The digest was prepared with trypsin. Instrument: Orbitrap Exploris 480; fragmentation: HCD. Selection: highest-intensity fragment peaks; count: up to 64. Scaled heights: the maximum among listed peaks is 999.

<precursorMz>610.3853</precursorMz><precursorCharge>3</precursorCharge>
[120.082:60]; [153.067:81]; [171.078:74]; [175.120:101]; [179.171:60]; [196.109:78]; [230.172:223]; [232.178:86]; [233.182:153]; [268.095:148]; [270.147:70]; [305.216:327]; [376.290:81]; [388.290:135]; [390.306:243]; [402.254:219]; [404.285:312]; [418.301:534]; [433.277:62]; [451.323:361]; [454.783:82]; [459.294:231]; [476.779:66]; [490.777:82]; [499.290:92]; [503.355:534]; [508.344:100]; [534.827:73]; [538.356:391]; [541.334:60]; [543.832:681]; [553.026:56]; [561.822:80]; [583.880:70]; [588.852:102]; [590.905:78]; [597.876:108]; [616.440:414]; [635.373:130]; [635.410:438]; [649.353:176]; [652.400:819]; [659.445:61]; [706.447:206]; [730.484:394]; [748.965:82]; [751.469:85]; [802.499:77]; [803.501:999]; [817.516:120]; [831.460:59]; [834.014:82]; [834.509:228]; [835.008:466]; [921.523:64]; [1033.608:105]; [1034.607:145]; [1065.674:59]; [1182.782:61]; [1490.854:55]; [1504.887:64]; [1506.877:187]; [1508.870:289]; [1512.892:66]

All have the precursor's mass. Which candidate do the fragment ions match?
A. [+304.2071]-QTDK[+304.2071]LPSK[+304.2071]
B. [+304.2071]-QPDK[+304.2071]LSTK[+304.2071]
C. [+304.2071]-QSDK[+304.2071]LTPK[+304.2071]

A - [+304.2071]-QTDK[+304.2071]LPSK[+304.2071].

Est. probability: 0.99
Fragment ions: 305.216 -> intact tag, 433.277 -> b1, 451.323 -> y1, 538.356 -> y2, 541.334 -> b4²⁺, 590.905 -> y5²⁺, 597.876 -> b5²⁺, 635.410 -> y3, 649.353 -> b3, 730.484 -> y4-H2O